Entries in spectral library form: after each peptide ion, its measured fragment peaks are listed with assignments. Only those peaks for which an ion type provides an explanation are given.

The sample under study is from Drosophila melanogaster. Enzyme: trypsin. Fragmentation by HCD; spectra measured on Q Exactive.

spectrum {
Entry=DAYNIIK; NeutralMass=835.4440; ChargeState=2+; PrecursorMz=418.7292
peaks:
129.10 : 22 (y1-H2O)
130.09 : 16 (y1-NH3)
136.08 : 100 (imm(Y))
147.11 : 25 (y1)
159.08 : 35 (a2)
187.07 : 7 (b2)
199.18 : 6 (II-CO internal)
200.14 : 5 (NI-CO internal)
227.18 : 3 (II internal)
228.13 : 6 (NI internal)
235.11 : 4 (AY internal)
242.19 : 3 (y2-H2O)
260.20 : 20 (y2)
278.11 : 20 (YN internal)
373.28 : 3 (y3)
391.20 : 10 (YNI internal)
487.32 : 7 (y4)
650.39 : 9 (y5)
}
Probability correct: 0.98

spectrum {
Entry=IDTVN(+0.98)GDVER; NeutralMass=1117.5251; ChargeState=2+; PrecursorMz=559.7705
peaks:
102.06 : 15 (imm(E))
158.09 : 6 (y1-NH3)
175.12 : 40 (y1)
201.12 : 33 (a2)
229.12 : 47 (b2)
312.16 : 22 (b3-H2O)
330.17 : 17 (b3)
403.23 : 25 (y3)
575.28 : 37 (y5)
673.28 : 11 (y6-NH3)
690.30 : 100 (y6)
789.37 : 22 (y7)
890.42 : 23 (y8)
987.44 : 8 (y9-H2O)
1005.45 : 20 (y9)
}
Probability correct: 0.99

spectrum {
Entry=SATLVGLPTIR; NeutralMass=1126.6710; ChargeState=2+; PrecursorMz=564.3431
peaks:
131.08 : 13 (a2)
143.12 : 3 (GL-CO internal)
159.08 : 17 (b2)
171.11 : 4 (GL internal)
175.12 : 16 (y1)
185.16 : 12 (LV-CO internal)
187.14 : 19 (TL-CO internal)
197.13 : 5 (TL-H2O internal)
199.11 : 3 (PT internal)
213.16 : 9 (LV internal)
215.14 : 13 (TL internal)
242.11 : 40 (b3-H2O)
260.12 : 31 (b3)
268.17 : 4 (GLP internal)
270.18 : 3 (LVG internal)
288.20 : 3 (y2)
345.21 : 4 (a4)
355.20 : 22 (b4-H2O)
373.21 : 8 (b4)
426.27 : 3 (y8-NH3++)
469.28 : 12 (y4-NH3)
486.30 : 30 (y4)
599.39 : 8 (y5)
656.41 : 100 (y6)
755.48 : 60 (y7)
868.56 : 16 (y8)
969.61 : 5 (y9)
}
Probability correct: 0.99

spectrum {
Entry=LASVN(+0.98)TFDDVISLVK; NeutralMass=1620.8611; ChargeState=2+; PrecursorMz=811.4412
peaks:
120.08 : 45 (imm(F))
129.10 : 33 (y1-H2O)
130.09 : 19 (y1-NH3)
147.11 : 34 (y1)
157.13 : 60 (a2)
159.08 : 18 (AS internal)
159.11 : 95 (SV-CO internal)
173.13 : 12 (IS-CO internal)
185.13 : 100 (b2)
185.16 : 8 (VI-CO internal)
187.11 : 28 (SV internal)
189.09 : 17 (N(+0.98)T-CO internal)
201.12 : 31 (IS internal)
213.16 : 10 (VI internal)
215.10 : 8 (VN(+0.98) internal)
217.08 : 15 (N(+0.98)T internal)
246.18 : 18 (y2)
254.15 : 100 (b3-H2O)
272.16 : 74 (b3)
353.22 : 17 (b4-H2O)
359.26 : 12 (y3)
446.30 : 54 (y4)
479.18 : 11 (N(+0.98)TFD internal)
559.38 : 30 (y5)
658.45 : 14 (y6)
719.39 : 8 (y13++)
773.48 : 21 (y7)
888.50 : 23 (y8)
1035.58 : 46 (y9)
1136.63 : 21 (y10)
1251.65 : 86 (y11)
1437.73 : 9 (y13)
}
Probability correct: 0.98

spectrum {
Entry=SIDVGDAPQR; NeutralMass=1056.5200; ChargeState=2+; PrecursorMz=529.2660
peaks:
101.07 : 12 (imm(Q))
129.10 : 26 (VG-CO internal)
141.10 : 8 (AP-CO internal)
157.10 : 9 (VG internal)
169.10 : 8 (AP internal)
173.13 : 100 (a2)
175.12 : 23 (y1)
183.11 : 4 (b2-H2O)
187.11 : 14 (DV-CO internal)
201.12 : 32 (b2)
215.10 : 4 (DV internal)
226.12 : 8 (PQ internal)
229.12 : 4 (ID internal)
316.15 : 30 (b3)
383.21 : 8 (y3-NH3)
400.23 : 11 (y3)
471.27 : 51 (y4)
586.29 : 8 (y5)
643.32 : 38 (y6)
742.38 : 18 (y7)
857.41 : 42 (y8)
}
Probability correct: 0.99

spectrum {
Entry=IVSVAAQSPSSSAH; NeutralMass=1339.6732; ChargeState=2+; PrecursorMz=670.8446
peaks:
101.07 : 9 (imm(Q))
110.07 : 19 (imm(H))
115.09 : 6 (AA-CO internal)
143.08 : 10 (AA internal)
156.08 : 40 (y1)
157.10 : 4 (SP-CO internal)
159.11 : 32 (VS-CO internal)
171.11 : 5 (VA internal)
185.09 : 4 (SP internal)
185.16 : 100 (a2)
187.11 : 33 (VS internal)
200.10 : 5 (AQ internal)
213.16 : 63 (b2)
216.10 : 5 (QS internal)
227.11 : 14 (y2)
240.13 : 8 (SVA-H2O internal)
258.14 : 28 (SVA internal)
268.17 : 9 (VSV-H2O internal)
271.14 : 7 (AAQ internal)
282.18 : 57 (b3-H2O)
286.18 : 5 (VSV internal)
300.19 : 35 (b3)
314.15 : 14 (y3)
329.18 : 12 (SVAA internal)
357.21 : 10 (VSVA internal)
358.17 : 6 (AAQS internal)
381.25 : 13 (b4-H2O)
401.18 : 15 (y4)
430.19 : 8 (PSSSA internal)
488.21 : 7 (y5)
567.25 : 7 (y6-H2O)
585.26 : 74 (y6)
654.28 : 8 (y7-H2O)
782.34 : 10 (y8-H2O)
783.33 : 24 (y8-NH3)
800.35 : 10 (y8)
871.39 : 41 (y9)
924.42 : 5 (y10-H2O)
925.41 : 4 (y10-NH3)
942.43 : 48 (y10)
1041.50 : 7 (y11)
1128.53 : 30 (y12)
}
Probability correct: 0.99